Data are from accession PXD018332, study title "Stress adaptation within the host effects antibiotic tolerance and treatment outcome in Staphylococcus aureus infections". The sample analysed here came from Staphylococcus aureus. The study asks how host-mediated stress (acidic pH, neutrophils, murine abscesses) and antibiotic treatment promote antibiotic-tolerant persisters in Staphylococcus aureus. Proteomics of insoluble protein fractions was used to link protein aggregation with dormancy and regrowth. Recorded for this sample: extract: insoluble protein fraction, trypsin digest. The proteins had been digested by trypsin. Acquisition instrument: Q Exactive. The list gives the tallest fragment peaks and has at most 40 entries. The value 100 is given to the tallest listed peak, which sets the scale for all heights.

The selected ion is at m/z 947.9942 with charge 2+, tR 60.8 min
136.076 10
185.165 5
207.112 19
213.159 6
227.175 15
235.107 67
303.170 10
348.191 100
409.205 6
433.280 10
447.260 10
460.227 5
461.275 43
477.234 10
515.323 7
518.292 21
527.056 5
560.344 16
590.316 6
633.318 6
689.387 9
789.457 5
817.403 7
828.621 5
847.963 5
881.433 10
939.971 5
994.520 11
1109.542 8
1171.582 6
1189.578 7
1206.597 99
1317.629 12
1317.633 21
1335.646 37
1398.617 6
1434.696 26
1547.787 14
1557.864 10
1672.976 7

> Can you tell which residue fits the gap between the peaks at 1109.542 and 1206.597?
Peak-to-peak difference 97.055; matches proline (P), residue mass 97.053.

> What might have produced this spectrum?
{"AYLLVEPDLTFDKNEK": "very high"}

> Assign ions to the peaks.
b3	348.191
y10	1206.597
b2	235.107
b4	461.275
y11	1335.646
y12	1434.696
y4	518.292
y11-H2O	1317.633
a2	207.112
b5	560.344
int(LL)	227.175
y13	1547.787
y8	994.520
Y immonium	136.076
int(DLTF)	477.234
a4	433.280
y7	881.433
b6	689.387
y9	1109.542
y10-NH3	1189.578
y5	633.318
int(LV)	213.159
int(LV-CO)	185.165